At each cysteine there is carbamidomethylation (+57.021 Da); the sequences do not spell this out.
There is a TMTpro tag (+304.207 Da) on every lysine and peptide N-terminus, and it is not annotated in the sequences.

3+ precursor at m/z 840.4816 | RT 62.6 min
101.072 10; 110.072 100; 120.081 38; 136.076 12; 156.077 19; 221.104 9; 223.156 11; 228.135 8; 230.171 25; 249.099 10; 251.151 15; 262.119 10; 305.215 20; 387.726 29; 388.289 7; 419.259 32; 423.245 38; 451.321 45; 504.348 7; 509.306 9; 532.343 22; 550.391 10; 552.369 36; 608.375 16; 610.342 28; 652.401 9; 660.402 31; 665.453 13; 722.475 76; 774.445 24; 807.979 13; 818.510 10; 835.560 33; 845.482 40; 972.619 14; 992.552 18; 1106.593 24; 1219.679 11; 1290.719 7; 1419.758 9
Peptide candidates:
  NLQNAFNLAEQHLGLTK 0.99
Mods: only the fixed ones
Chemical formula: C100[13C]14H185N27[15N]4O32
Share of listed intensity explained: 73%
Backbone bonds with an ion: 16 of 16
Protein match: Spectrin beta chain, non-erythrocytic 1 (SPTBN1, Q01082)
Protein's organism: Homo sapiens
Explained peaks:
- 110.072: imm(H)
- 722.475: y4+
- 451.321: y1+
- 845.482: b5+
- 120.081: imm(F)
- 552.369: y2+
- 835.560: y5+
- 419.259: b1+
- 660.402: b3+
- 774.445: b4+
- 1106.593: b7+
- 532.343: b2+
- 305.215: tag ion
- 992.552: b6+
- 251.151: internal HL
- 972.619: y6+
- 665.453: y3+
- 223.156: internal HL-CO
- 1219.679: b8+
- 262.119: internal FN
- 101.072: imm(Q)
- 1419.758: b10+
- 228.135: internal NL
- 504.348: a2+
- 1290.719: b9+

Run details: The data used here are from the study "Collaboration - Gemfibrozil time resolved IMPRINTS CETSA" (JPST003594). Origin (species): Homo sapiens. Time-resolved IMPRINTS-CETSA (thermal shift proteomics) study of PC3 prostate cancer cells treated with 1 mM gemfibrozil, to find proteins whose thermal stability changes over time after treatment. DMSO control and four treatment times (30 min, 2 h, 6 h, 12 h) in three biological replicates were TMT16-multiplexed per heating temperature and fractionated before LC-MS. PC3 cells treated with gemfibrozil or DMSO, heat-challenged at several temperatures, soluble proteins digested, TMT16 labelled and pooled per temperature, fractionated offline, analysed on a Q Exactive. Sample conditions: strain: PC3; fraction: 18. Digestion enzyme: trypsin. The measurements used Q Exactive as the mass spectrometer and HCD for fragmentation.